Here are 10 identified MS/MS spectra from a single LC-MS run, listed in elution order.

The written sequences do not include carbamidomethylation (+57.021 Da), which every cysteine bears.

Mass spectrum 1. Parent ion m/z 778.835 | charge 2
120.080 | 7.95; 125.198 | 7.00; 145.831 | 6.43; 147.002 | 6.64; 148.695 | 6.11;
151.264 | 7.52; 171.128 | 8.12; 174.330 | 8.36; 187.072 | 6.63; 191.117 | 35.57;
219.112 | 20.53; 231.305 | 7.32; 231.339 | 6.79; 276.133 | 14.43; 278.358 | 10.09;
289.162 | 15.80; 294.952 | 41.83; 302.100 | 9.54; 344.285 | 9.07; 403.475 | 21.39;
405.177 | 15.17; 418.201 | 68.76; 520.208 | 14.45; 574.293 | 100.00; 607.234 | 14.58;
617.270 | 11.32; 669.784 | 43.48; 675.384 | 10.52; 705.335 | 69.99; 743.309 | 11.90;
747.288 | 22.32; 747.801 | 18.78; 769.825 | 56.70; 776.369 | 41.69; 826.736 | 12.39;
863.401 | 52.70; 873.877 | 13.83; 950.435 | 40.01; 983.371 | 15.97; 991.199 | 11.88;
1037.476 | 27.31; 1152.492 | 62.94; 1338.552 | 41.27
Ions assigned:
y2 289.16
y3 418.20
y5 574.29
y6 705.34
y7 776.37
y8 863.40
y9 950.44
y10 1037.48
y11 1152.49
y13 1338.55
y13^2+ 669.78
y14^2+ 743.31
b2 219.11
b3 276.13
b4 405.18
b5 520.21
b6 607.23
b10 983.37
a2 191.12
parent-H2O^2+ 769.83
int. GE 187.07
int. GED 302.10
imm. F 120.08
ID: AFGEDSSSAMGVENR
Match probability: 99%
Chemical formula: C62H97N19O26S | Cleavages seen: 12 of 14 | Organism: Homo sapiens | Neutral mass: 1555.655 Da

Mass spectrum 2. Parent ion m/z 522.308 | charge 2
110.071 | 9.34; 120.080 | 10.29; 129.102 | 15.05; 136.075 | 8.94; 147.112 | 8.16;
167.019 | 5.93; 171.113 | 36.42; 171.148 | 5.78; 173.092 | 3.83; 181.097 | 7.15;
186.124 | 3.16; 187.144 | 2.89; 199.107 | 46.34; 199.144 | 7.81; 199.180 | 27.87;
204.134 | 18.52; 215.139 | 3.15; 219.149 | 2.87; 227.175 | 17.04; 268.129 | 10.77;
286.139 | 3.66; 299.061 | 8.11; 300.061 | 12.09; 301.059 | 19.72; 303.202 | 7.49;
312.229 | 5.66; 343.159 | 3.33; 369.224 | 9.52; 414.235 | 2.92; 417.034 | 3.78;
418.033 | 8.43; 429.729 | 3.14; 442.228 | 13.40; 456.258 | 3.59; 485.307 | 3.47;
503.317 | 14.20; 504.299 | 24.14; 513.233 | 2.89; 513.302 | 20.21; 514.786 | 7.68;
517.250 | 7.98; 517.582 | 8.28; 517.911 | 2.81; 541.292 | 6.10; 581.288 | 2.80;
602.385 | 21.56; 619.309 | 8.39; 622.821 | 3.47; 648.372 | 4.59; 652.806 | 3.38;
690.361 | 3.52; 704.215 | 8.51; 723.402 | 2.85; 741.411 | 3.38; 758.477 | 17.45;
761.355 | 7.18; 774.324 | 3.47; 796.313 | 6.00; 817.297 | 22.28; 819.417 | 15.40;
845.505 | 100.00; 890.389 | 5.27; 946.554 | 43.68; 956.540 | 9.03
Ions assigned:
y1 147.11
y2 204.13
y3 303.20
y5 503.32
y6 602.39
y8 758.48
y9 845.51
y10 946.55
b2 199.11
b3 286.14
b4 343.16
b5 442.23
b6 541.29
b8 741.41
y1-H2O 129.10
y2-H2O 186.12
y5-H2O 485.31
b2-H2O 181.10
b3-H2O 268.13
b8-H2O 723.40
a2 171.11
a5 414.24
parent-H2O^2+ 513.30
int. VV-CO 171.15
int. VV 199.14
ID: PTSGVVSLVGK
Match probability: 99%
Chemical formula: C46H82N12O15 | Cleavages seen: 9 of 10 | Organism: Homo sapiens | Neutral mass: 1042.601 Da

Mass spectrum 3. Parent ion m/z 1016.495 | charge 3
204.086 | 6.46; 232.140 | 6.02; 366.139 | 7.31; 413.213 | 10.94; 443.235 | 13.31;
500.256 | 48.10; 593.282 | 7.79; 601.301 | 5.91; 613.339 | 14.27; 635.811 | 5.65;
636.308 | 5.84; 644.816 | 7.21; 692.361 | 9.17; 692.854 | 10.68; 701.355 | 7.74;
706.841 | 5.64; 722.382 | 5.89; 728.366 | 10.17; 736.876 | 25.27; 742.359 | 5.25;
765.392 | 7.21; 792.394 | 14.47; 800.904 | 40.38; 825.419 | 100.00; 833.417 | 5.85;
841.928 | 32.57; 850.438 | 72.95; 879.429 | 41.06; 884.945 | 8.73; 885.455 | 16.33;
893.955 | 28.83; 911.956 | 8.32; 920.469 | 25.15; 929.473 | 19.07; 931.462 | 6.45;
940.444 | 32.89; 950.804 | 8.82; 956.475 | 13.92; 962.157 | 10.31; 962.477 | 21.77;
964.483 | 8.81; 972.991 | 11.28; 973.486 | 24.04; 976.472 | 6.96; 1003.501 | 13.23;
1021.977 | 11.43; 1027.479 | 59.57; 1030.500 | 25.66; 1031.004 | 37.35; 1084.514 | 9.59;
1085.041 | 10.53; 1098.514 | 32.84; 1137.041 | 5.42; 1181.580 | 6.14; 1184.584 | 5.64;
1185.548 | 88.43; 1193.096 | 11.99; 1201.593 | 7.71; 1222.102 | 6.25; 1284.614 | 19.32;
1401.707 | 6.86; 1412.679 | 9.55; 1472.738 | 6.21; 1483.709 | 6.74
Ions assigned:
y2 232.14
y4 443.24
y5 500.26
y6 613.34
y7 728.37
y8 825.42
y8^2+ 413.21
y9 940.44
y10 1027.48
y11 1098.51
y12 1185.55
y12^2+ 593.28
y13 1284.61
y14 1412.68
y14^2+ 706.84
y15 1483.71
y15^2+ 742.36
y21^2+ 1003.50
y17-H2O^2+ 833.42
ID: YVVHVSENNPPGASIAQVSASDPDLGPNGR
Match probability: 90%
Chemical formula: C130H203N39O46 | Cleavages seen: 14 of 29 | Organism: Homo sapiens | Neutral mass: 3046.463 Da

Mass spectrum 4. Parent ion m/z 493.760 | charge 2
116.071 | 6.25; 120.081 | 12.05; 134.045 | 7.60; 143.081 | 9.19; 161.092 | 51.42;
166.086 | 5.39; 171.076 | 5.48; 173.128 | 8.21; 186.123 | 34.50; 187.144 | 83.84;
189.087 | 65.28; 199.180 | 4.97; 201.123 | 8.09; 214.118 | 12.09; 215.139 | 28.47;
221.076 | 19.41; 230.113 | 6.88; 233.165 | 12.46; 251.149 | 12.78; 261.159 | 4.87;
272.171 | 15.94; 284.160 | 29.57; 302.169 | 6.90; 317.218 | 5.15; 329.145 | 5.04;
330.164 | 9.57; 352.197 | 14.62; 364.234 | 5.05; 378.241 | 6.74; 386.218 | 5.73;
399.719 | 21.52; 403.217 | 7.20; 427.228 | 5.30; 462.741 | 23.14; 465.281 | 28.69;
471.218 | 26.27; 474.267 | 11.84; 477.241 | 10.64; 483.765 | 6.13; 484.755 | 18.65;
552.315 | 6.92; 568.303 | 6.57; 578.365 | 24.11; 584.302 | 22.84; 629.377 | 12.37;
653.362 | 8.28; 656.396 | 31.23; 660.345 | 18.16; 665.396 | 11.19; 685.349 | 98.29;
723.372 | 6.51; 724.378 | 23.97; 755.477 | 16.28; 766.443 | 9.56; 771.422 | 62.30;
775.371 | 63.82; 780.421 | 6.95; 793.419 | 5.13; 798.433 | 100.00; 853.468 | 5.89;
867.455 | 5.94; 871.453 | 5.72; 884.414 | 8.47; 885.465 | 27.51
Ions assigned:
y1 134.05
y2 221.08
y4 471.22
y5 584.30
y6 685.35
y7 798.43
y7^2+ 399.72
y8 885.47
b2 189.09
b3 302.17
b4 403.22
b6 653.36
b7 766.44
b8 853.47
y7-H2O 780.42
y8-H2O 867.46
b2-H2O 171.08
b3-H2O 284.16
a2 161.09
parent-H2O^2+ 484.76
int. SI-CO 173.13
int. IT-CO 187.14
int. SI 201.12
int. IT 215.14
int. LH 251.15
int. TLH 352.20
int. LHI 364.23
int. ITLH 465.28
ID: TSITLHISD
Match probability: 99%
Chemical formula: C42H71N11O16 | Cleavages seen: 8 of 8 | Organism: Homo sapiens | Neutral mass: 985.505 Da

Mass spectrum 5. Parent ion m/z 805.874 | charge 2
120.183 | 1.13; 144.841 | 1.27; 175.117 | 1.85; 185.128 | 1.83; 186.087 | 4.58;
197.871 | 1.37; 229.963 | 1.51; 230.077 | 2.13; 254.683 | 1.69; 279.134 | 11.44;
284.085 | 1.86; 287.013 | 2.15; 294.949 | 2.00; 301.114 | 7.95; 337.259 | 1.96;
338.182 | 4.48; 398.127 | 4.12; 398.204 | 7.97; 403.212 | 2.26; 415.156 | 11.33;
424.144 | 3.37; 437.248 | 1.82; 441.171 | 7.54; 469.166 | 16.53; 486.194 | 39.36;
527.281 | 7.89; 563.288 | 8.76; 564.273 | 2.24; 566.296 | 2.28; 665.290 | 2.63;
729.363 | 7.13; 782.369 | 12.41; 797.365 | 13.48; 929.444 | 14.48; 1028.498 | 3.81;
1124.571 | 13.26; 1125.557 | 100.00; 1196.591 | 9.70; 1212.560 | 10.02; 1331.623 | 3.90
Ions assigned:
y1 175.12
y2 338.18
y3 437.25
y4 566.30
y6 782.37
y7 929.44
y8 1028.50
y9 1125.56
y9^2+ 563.29
y10 1196.59
b2 186.09
b3 301.11
b4 415.16
b5 486.19
b3-NH3 284.09
b4-NH3 398.13
b5-NH3 469.17
b7-NH3 665.29
parent-NH3^2+ 797.37
int. ND 230.08
ID: ANDNAPVFSQ[+0.9840]EVYR
Match probability: 99%
Chemical formula: C70H103N19O25 | Cleavages seen: 11 of 13 | Organism: Homo sapiens | Neutral mass: 1609.733 Da

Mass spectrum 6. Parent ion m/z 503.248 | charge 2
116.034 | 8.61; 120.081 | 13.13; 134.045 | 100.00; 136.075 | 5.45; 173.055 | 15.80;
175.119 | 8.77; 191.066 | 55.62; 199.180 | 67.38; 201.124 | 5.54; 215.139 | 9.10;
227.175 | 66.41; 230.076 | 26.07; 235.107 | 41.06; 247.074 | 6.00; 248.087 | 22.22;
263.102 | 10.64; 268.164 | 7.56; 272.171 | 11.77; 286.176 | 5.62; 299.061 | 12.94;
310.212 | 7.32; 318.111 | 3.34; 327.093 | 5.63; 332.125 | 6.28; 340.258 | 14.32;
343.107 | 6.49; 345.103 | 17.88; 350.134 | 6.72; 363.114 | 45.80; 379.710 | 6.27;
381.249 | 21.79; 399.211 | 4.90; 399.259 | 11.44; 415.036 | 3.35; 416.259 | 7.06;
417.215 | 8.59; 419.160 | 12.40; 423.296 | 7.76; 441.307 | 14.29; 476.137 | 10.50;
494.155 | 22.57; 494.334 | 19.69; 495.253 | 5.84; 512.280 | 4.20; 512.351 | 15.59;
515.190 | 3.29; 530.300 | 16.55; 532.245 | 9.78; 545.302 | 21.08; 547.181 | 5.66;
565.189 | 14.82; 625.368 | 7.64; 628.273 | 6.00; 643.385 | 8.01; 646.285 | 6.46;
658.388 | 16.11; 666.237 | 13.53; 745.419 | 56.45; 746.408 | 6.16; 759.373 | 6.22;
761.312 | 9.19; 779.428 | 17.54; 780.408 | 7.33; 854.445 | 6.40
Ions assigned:
y1 134.05
y2 191.07
y3 248.09
y4 363.11
y5 494.16
y6 565.19
y7 666.24
b2 227.18
b3 340.26
b4 441.31
b6 643.39
y1-H2O 116.03
y2-H2O 173.06
y3-H2O 230.08
y4-H2O 345.10
y6-H2O 547.18
y8-H2O 761.31
b4-H2O 423.30
b5-H2O 494.33
b6-H2O 625.37
b9-H2O 854.45
a2 199.18
int. LT 215.14
int. MD 247.07
int. LTA-H2O 268.16
int. LTA 286.18
int. AMD 318.11
int. ILTA 399.26
int. LTAM 417.22
int. TAMD 419.16
ID: LILTAMDGGD
Match probability: 99%
Chemical formula: C42H72N10O16S | Cleavages seen: 8 of 9 | Organism: Homo sapiens | Neutral mass: 1004.481 Da

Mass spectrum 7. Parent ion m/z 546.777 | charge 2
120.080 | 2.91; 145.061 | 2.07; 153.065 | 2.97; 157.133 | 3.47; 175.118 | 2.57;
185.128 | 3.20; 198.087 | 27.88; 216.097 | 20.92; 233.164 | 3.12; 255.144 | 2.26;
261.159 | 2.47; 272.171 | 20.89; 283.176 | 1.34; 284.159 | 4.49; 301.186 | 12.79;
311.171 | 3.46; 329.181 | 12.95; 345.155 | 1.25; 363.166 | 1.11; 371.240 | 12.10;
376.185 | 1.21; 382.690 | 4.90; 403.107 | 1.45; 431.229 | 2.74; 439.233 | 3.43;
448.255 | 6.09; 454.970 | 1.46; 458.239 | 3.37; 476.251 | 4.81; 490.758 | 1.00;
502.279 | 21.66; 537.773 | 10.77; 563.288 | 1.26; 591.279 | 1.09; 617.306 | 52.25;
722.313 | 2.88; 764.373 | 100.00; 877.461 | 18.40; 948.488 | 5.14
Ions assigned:
y1 175.12
y2 272.17
y3 371.24
y4 502.28
y5 617.31
y6 764.37
y6^2+ 382.69
y7 877.46
y7^2+ 439.23
y8 948.49
b2 145.06
b3 216.10
b4 329.18
b5 476.25
b6 591.28
b7 722.31
y2-NH3 255.14
b3-H2O 198.09
b4-H2O 311.17
b5-H2O 458.24
a4 301.19
a5 448.26
parent-H2O^2+ 537.77
int. AL-CO 157.13
int. AL 185.13
int. LF-CO 233.16
int. LF 261.16
int. LFD 376.19
imm. F 120.08
ID: GSALFDMVPR
Match probability: 99%
Chemical formula: C48H77N13O14S | Cleavages seen: 8 of 9 | Neutral mass: 1091.539 Da

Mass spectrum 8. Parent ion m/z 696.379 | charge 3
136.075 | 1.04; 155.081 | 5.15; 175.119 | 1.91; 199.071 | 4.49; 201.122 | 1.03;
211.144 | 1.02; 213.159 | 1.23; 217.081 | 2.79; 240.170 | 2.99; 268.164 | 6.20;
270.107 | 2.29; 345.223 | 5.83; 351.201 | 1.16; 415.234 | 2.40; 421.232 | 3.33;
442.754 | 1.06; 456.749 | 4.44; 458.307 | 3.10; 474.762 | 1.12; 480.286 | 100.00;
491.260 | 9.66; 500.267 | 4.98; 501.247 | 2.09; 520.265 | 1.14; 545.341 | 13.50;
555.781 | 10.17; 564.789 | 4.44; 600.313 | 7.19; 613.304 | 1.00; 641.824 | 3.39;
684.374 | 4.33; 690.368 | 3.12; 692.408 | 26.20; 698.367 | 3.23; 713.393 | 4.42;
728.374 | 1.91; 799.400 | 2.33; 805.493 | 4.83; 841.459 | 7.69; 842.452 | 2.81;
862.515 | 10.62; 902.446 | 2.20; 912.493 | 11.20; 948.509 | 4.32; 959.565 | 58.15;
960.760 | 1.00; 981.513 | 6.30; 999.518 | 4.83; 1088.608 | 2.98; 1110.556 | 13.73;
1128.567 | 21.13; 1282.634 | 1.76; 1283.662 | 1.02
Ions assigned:
y1 175.12
y3 345.22
y4 458.31
y5 545.34
y6 692.41
y7 805.49
y8 862.52
y9 959.57
y9^2+ 480.29
y10 1088.61
b2 201.12
b4 501.25
b5 600.31
b6 713.39
b7 841.46
b7^2+ 421.23
b8 912.49
b8^2+ 456.75
b9 999.52
b9^2+ 500.27
b10 1128.57
b10^2+ 564.79
b12 1282.63
b12^2+ 641.82
b13^2+ 698.37
b9-H2O 981.51
b9-H2O^2+ 491.26
b10-H2O 1110.56
b10-H2O^2+ 555.78
int. PG 155.08
int. SE-H2O 199.07
int. VL 213.16
int. SE 217.08
int. PGL 268.16
int. PGLF 415.23
imm. Y 136.08
ID: LSYHVLQASEPGLFSLGLR
Match probability: 99%
Chemical formula: C96H151N25O27 | Cleavages seen: 15 of 18 | Neutral mass: 2086.115 Da

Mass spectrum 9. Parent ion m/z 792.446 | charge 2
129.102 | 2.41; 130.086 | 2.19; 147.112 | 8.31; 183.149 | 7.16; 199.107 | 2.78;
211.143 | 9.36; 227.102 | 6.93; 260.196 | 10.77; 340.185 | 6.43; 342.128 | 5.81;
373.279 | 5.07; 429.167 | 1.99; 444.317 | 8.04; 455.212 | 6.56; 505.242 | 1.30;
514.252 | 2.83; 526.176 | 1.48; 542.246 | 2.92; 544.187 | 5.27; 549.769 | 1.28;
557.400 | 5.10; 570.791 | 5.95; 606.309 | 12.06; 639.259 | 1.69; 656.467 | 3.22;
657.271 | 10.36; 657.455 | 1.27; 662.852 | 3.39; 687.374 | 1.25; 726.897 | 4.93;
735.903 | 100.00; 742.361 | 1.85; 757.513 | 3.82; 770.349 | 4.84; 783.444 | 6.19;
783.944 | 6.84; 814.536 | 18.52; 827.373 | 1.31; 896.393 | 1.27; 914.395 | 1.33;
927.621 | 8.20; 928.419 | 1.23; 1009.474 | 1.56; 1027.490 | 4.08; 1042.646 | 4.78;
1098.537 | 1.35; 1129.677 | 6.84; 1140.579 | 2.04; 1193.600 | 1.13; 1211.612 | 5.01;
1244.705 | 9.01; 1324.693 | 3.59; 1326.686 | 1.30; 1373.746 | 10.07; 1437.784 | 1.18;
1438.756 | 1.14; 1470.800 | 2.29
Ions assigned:
y1 147.11
y2 260.20
y3 373.28
y4 444.32
y5 557.40
y6 656.47
y7 757.51
y8 814.54
y9 927.62
y10 1042.65
y11 1129.68
y12 1244.71
y13 1373.75
y13^2+ 687.37
y14 1470.80
y14^2+ 735.90
b2 211.14
b3 340.19
b4 455.21
b5 542.25
b6 657.27
b7 770.35
b8 827.37
b9 928.42
b10 1027.49
b11 1140.58
b12 1211.61
b13 1324.69
b14 1437.78
y1-H2O 129.10
y1-NH3 130.09
y14-H2O^2+ 726.90
b6-H2O 639.26
b10-H2O 1009.47
b12-H2O 1193.60
a2 183.15
a5 514.25
a7 742.36
parent-H2O^2+ 783.44
int. PE-CO 199.11
int. PE 227.10
int. PED 342.13
int. PEDSD 544.19
parent-H2O^2+ iso1 783.94
ID: IPEDSDLGTVIALIK
Match probability: 99%
Chemical formula: C71H122N16O24 | Cleavages seen: 14 of 14 | Organism: Homo sapiens | Neutral mass: 1582.877 Da

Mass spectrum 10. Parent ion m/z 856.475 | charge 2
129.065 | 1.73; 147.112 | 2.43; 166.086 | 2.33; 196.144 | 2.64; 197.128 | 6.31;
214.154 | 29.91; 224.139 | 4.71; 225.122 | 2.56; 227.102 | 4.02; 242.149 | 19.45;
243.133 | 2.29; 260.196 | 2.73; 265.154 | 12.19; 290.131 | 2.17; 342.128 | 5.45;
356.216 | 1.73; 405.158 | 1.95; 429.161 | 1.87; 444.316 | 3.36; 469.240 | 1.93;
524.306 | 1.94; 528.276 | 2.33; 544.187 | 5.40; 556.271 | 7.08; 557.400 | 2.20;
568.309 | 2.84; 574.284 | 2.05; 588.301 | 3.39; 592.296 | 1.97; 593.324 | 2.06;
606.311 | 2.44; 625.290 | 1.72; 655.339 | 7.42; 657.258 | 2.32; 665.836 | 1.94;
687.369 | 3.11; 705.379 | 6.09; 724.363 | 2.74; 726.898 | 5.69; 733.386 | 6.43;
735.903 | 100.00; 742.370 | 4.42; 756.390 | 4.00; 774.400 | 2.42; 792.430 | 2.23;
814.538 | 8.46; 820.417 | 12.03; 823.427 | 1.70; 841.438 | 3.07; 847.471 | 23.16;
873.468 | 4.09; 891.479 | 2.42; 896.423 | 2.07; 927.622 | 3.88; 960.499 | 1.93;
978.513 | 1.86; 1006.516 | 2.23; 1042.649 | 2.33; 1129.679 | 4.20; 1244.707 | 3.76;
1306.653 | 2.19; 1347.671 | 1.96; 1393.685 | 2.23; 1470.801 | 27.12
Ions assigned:
y1 147.11
y2 260.20
y4 444.32
y5 557.40
y8 814.54
y9 927.62
y10 1042.65
y11 1129.68
y12 1244.71
y14 1470.80
y14^2+ 735.90
b2 242.15
y14-H2O^2+ 726.90
b2-H2O 224.14
b2-NH3 225.12
a2 214.15
parent-H2O^2+ 847.47
int. PE 227.10
int. PED 342.13
int. PEDS 429.16
int. PEDSD 544.19
ID: QIPEDSDLGTVIALIK
Match probability: 99%
Chemical formula: C76H130N18O26 | Cleavages seen: 10 of 15 | Organism: Homo sapiens | Neutral mass: 1710.935 Da

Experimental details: Species: Homo sapiens. Peptides were fragmented with HCD.